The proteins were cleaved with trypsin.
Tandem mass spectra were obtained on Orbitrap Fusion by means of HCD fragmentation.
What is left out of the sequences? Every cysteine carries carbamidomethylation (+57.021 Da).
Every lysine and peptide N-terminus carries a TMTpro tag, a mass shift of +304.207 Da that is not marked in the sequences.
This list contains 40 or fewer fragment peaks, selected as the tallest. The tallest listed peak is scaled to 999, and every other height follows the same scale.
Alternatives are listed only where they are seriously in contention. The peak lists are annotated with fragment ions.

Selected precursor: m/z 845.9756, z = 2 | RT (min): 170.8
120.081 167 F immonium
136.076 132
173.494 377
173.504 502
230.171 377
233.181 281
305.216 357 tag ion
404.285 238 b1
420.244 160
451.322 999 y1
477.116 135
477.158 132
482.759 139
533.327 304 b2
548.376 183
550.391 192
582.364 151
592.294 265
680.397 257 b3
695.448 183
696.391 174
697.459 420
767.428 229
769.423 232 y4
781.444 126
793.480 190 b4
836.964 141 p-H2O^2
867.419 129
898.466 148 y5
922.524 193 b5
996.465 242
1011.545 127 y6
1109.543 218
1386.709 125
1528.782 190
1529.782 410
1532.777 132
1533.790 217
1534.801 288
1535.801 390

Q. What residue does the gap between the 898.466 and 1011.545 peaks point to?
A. The spacing of 113.079 matches leucine or isoleucine (L/I), whose residue mass is 113.084.

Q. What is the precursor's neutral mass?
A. The m/z less the proton mass (1.00728), all multiplied by 2, is 1689.937 Da.

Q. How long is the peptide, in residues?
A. It has 9 residues.

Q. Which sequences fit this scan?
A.
  VEFLECSAK (confidence 99%)

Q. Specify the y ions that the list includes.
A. y1, y4, y5 and y6.